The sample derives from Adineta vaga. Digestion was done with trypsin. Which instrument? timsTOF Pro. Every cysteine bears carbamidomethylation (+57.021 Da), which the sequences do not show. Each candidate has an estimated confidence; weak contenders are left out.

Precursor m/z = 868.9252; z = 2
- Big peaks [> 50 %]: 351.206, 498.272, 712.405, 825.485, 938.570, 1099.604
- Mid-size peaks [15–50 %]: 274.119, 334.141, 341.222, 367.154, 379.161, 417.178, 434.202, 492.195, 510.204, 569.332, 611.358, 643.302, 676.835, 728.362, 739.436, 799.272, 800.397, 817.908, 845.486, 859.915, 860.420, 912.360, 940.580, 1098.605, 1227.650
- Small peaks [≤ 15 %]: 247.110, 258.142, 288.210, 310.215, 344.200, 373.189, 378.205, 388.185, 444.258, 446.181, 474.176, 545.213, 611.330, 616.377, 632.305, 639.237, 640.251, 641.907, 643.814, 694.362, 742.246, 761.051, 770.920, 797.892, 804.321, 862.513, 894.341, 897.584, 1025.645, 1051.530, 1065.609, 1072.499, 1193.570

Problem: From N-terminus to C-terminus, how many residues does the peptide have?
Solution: Residue count: 15.

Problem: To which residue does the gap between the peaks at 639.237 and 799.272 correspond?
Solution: Peak-to-peak difference 160.035; matches cysteine (C) with carbamidomethylation, residue mass 160.031.

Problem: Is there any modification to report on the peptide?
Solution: No, none.

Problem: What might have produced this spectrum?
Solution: GSFSMECILTLFGFK
Confidence: very strong, 99%

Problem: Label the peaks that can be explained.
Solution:
y3	351.206
y4	498.272
y5	611.358
y6	712.405
y7	825.485
y8	938.570
y9	1098.605
y10	1227.650
b4	379.161
b5	510.204
b6	639.237
b7	799.272
b8	912.360
b3-H2O	274.119
b5-H2O	492.195
b8-H2O	894.341
precursor-H2O++	859.915
precursor-NH3++	860.420

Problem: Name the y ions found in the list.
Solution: y3, y4, y5, y6, y7, y8, y9 and y10.

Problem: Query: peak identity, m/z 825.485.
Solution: The signal at m/z 825.485 corresponds to y7, namely the last 7 residues (LTLFGFK), charge 1+.